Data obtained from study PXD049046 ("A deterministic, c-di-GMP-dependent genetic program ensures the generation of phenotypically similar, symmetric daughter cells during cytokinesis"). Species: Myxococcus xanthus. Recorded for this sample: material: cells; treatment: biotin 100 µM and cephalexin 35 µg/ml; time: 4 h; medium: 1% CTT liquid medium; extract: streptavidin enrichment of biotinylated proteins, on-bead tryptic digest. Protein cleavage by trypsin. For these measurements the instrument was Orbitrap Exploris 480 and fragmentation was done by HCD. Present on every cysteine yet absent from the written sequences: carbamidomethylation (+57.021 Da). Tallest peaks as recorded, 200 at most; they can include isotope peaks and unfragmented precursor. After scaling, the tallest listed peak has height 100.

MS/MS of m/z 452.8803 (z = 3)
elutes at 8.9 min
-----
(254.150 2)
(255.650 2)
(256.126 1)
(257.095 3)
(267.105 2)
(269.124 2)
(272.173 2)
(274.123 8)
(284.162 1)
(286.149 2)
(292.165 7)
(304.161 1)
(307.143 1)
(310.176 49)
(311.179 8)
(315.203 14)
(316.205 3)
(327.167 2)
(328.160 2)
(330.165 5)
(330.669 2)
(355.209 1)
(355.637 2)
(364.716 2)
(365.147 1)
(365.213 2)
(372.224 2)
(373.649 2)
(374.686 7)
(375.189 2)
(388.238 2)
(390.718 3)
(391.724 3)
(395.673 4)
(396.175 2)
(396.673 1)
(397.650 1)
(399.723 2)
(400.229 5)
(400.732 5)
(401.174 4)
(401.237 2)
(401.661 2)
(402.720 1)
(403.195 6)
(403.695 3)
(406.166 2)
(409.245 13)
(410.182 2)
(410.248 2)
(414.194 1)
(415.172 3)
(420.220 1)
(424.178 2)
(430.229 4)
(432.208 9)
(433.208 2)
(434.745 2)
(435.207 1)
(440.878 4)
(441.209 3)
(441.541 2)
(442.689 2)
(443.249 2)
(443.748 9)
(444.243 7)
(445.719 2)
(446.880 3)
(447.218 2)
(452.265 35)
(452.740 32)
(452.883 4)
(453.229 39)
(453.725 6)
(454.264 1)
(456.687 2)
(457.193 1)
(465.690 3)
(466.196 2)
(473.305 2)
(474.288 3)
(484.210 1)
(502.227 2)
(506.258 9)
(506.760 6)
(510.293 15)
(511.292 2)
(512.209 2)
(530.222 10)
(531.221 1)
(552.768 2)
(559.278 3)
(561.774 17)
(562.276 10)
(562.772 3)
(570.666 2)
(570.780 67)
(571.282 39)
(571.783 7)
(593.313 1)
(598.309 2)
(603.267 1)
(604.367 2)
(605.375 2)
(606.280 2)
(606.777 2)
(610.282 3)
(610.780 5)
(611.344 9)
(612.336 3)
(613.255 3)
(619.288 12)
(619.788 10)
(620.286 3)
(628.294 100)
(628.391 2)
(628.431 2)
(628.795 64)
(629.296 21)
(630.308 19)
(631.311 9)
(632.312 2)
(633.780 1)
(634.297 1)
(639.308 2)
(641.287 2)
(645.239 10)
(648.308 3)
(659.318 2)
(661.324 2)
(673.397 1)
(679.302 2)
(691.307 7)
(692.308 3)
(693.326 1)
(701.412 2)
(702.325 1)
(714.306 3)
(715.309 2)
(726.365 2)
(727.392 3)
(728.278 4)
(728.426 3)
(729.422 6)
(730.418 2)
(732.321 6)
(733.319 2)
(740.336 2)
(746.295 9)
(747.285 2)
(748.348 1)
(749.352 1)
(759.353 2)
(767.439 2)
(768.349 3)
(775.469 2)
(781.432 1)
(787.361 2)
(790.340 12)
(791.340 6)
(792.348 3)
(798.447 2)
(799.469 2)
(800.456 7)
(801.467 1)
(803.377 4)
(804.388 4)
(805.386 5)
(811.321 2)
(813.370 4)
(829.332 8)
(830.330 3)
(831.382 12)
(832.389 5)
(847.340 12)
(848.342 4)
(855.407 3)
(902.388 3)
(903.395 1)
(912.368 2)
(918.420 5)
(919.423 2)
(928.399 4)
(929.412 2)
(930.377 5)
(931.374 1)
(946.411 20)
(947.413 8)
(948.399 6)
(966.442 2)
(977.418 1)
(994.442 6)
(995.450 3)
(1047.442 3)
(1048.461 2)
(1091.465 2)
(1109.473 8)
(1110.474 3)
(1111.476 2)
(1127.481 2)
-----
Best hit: TDEREDTTVYK
Match confidence: high, 99%
Also possible: none found
Modified residues: none; Monoisotopic mass: 1355.6205 Da; Precursor mass error: -1.0 ppm; Intensity explained: 49%; From protein: MbtH-like domain protein (MXAN_3118, Q1D7Q2); Location: 2-12; Measured neutral mass: 1355.619 Da
Peak assignments:
310.176  y_2
409.245  y_3
510.293  y_4
255.650  y_4^2+
611.344  y_5
726.365  y_6
855.407  y_7
506.258  y_8^2+
570.780  y_9^2+
628.294  y_10^2+
502.227  b_4
746.295  b_6
373.649  b_6^2+
847.340  b_7
424.178  b_7^2+
948.399  b_8
292.165  y_2-H2O
561.774  y_9-H2O^2+
619.288  y_10-H2O^2+
484.210  b_4-H2O
613.255  b_5-H2O
728.278  b_6-H2O
829.332  b_7-H2O
415.172  b_7-H2O^2+
930.377  b_8-H2O
465.690  b_8-H2O^2+
446.880  precursor-H2O^3+
452.883  precursor^3+
286.149  internal ER
530.222  internal DERE
311.179  y_2 iso1
410.248  y_3 iso1
447.218  precursor-H2O^3+ iso1
466.196  b_8-H2O^2+ iso1
506.760  y_8^2+ iso1
511.292  y_4 iso1
531.221  internal DERE iso1
562.276  y_9-H2O^2+ iso1
571.282  y_9^2+ iso1
571.783  y_9^2+ iso2
619.788  y_10-H2O^2+ iso1
620.286  y_10-H2O^2+ iso2
628.795  y_10^2+ iso1
629.296  y_10^2+ iso2
830.330  b_7-H2O iso1
848.342  b_7 iso1
931.374  b_8-H2O iso1
Another precursor seems to contribute: LCAEDPAK (2+), giving b_2 274.123, y_3 315.203, y_4 430.229, y_6 630.308, y_7 790.340